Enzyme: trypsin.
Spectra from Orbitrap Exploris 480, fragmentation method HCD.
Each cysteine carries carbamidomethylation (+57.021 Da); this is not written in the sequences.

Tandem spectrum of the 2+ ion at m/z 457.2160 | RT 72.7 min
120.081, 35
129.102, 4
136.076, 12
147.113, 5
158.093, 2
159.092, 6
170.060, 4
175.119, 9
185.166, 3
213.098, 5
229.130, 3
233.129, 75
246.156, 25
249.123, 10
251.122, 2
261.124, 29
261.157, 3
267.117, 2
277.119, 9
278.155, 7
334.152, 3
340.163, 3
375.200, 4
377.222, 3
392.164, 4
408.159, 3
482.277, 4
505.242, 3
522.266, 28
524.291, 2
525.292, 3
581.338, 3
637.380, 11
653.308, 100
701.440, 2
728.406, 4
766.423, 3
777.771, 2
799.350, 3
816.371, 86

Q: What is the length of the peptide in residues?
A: Residue count: 7.

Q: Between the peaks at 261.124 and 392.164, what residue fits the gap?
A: The gap is 131.040, which matches methionine (M), residue mass 131.040.

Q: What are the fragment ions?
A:
ion	m/z
imm F	120.08
imm Y	136.08
y1-NH3	158.09
y1	175.12
y2-NH3	229.13
a2	233.13
y2	246.16
int. FE-CO	249.12
b2	261.12
int. FE	277.12
y3	375.20
b3	392.16
int. MFE	408.16
y4-NH3	505.24
y4	522.27
y5	653.31
y6-NH3	799.35
y6	816.37

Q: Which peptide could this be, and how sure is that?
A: PYMFEAR, 0.99